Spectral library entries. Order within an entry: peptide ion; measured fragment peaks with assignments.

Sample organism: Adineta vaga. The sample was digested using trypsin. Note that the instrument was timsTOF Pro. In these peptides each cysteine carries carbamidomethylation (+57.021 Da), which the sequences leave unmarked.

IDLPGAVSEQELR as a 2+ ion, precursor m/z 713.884
#1 226.118; 1 (internal-PGA)
#2 229.119; 2 (b2)
#3 242.150; 1
#4 242.157; 1
#5 288.202; 1 (y2)
#6 297.192; 2
#7 313.226; 2
#8 341.220; 3
#9 342.201; 2 (b3)
#10 354.164; 1
#11 408.227; 1
#12 417.248; 2 (y3)
#13 426.308; 1
#14 440.290; 2
#15 454.230; 2
#16 454.304; 2
#17 534.281; 2 (y10-18(2+))
#18 543.285; 46 (y10(2+))
#19 553.297; 1
#20 567.315; 1 (b6)
#21 674.346; 4 (y5)
#22 743.362; 1 (y6-18)
#23 761.379; 26 (y6)
#24 772.360; 1
#25 798.360; 2
#26 860.446; 14 (y7)
#27 873.396; 12
#28 911.450; 1
#29 931.484; 7 (y8)
#30 971.477; 1 (y9-17)
#31 972.463; 5
#32 988.506; 15 (y9)
#33 1067.532; 1
#34 1068.552; 2
#35 1085.560; 100 (y10)
#36 1085.620; 1
#37 1198.644; 16 (y11)
#38 1313.675; 1 (y12)
#39 1408.746; 3
#40 1425.761; 1
#41 2995.103; 7
#42 3797.152; 1
#43 5000.000; 5
Estimated confidence: secure

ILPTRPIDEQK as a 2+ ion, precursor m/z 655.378
#1 221.166; 1
#2 275.169; 2 (y2)
#3 349.149; 10
#4 386.207; 2 (y3-18)
#5 387.184; 1 (y3-17)
#6 399.213; 3
#7 404.212; 5 (y3)
#8 415.229; 1
#9 420.229; 2
#10 421.231; 2
#11 448.221; 2
#12 497.215; 1
#13 519.242; 2 (y4)
#14 573.792; 1
#15 581.377; 2 (b5)
#16 632.334; 2 (y5)
#17 646.815; 2
#18 646.862; 2 (precursor-17(2+))
#19 646.889; 1
#20 677.304; 8
#21 680.372; 8 (internal-PTRPID)
#22 704.348; 4
#23 705.348; 4
#24 729.381; 5 (y6)
#25 731.310; 2
#26 748.339; 17
#27 748.366; 2
#28 763.513; 1
#29 782.422; 1
#30 793.507; 1
#31 809.413; 8
#32 826.446; 2
#33 840.411; 3
#34 861.421; 20
#35 906.546; 5 (b8)
#36 909.486; 2
#37 910.482; 3
#38 912.448; 2
#39 922.498; 1
#40 937.471; 5
#41 939.464; 2
#42 955.477; 2
#43 960.490; 2
#44 961.496; 3
#45 969.498; 1 (y8-17)
#46 986.525; 2 (y8)
#47 1035.579; 8 (b9)
#48 1049.558; 2
#49 1066.555; 15 (y9-17)
#50 1075.540; 2
#51 1083.514; 2
#52 1083.582; 100 (y9)
#53 1084.500; 3
#54 1135.641; 2
#55 1145.566; 2
#56 1163.648; 2 (b10)
#57 1164.631; 2
#58 1196.667; 14 (y10)
#59 1292.724; 5
#60 1308.694; 9
#61 1309.645; 2
#62 1309.751; 82 (precursor)
#63 1310.622; 3
#64 5000.000; 1
Estimated confidence: secure

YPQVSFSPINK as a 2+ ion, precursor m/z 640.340
#1 226.121; 9 (internal-PQ)
#2 244.129; 6 (y2-17)
#3 261.156; 20 (y2)
#4 275.081; 10
#5 297.192; 9
#6 325.190; 12 (internal-PQV)
#7 389.182; 15 (b3)
#8 399.188; 10
#9 417.202; 11
#10 423.235; 9
#11 462.295; 9
#12 471.291; 28 (y4)
#13 476.221; 6
#14 488.250; 26 (b4)
#15 496.742; 8
#16 532.240; 9
#17 532.275; 6
#18 539.798; 11
#19 558.326; 15 (y5)
#20 558.807; 53 (y10(2+))
#21 560.252; 9
#22 575.340; 13
#23 631.332; 30 (precursor-18(2+))
#24 646.317; 9 (internal-PQVSFS)
#25 662.377; 12
#26 698.831; 7
#27 705.392; 25 (y6)
#28 722.359; 7 (b6)
#29 732.339; 9
#30 736.444; 10
#31 746.463; 15
#32 747.458; 18
#33 758.418; 8
#34 759.410; 10
#35 765.373; 12
#36 769.327; 6
#37 775.455; 19
#38 791.378; 12 (b7-18)
#39 792.426; 84 (y7)
#40 793.393; 10
#41 801.427; 8
#42 803.434; 7
#43 809.393; 33 (b7)
#44 830.502; 7
#45 847.505; 15
#46 856.460; 15
#47 874.486; 8
#48 891.494; 69 (y8)
#49 906.440; 8 (b8)
#50 934.491; 14
#51 952.426; 11
#52 975.517; 11
#53 977.515; 22
#54 981.517; 11
#55 1001.531; 24 (y9-18)
#56 1019.525; 16 (b9)
#57 1019.553; 44 (y9)
#58 1078.564; 41
#59 1079.598; 9
#60 1098.584; 21 (y10-18)
#61 1116.609; 10 (y10)
#62 1280.544; 11
#63 1280.671; 100
#64 3778.326; 15
Estimated confidence: secure

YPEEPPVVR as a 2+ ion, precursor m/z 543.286
#1 199.109; 2
#2 227.099; 4
#3 261.121; 2 (b2)
#4 274.189; 2 (y2)
#5 294.179; 2
#6 345.148; 2
#7 356.131; 2
#8 356.148; 9 (internal-PEE)
#9 365.253; 2
#10 372.159; 3 (b3-18)
#11 375.221; 2
#12 390.157; 2
#13 390.169; 4 (b3)
#14 393.253; 2 (internal-PPVV)
#15 395.693; 2
#16 408.709; 2
#17 411.266; 3
#18 453.199; 3 (internal-PEEP)
#19 453.281; 4 (y4-17)
#20 461.755; 13 (y8(2+))
#21 461.770; 2
#22 470.311; 16 (y4)
#23 473.236; 2
#24 491.211; 3
#25 494.271; 2
#26 519.210; 7 (b4)
#27 526.268; 2
#28 529.239; 2
#29 533.801; 2
#30 550.337; 12 (y5-17)
#31 562.264; 2
#32 567.340; 3
#33 567.363; 100 (y5)
#34 614.333; 2
#35 621.322; 2
#36 633.975; 2
#37 638.353; 2
#38 649.272; 4
#39 677.289; 2
#40 678.372; 4
#41 678.390; 8 (y6-18)
#42 696.370; 6
#43 696.404; 39 (y6)
#44 715.410; 2
#45 732.412; 2
#46 748.340; 7
#47 766.402; 2
#48 787.454; 2
#49 788.435; 2
#50 790.369; 5
#51 800.459; 3
#52 802.451; 3
#53 803.384; 2
#54 807.441; 11 (y7-18)
#55 825.447; 63 (y7)
#56 835.435; 4
#57 861.423; 7
#58 871.515; 3
#59 874.423; 6
#60 877.508; 2
#61 904.489; 8 (y8-18)
#62 922.503; 22 (y8)
#63 990.491; 4
#64 1067.548; 2
Estimated confidence: secure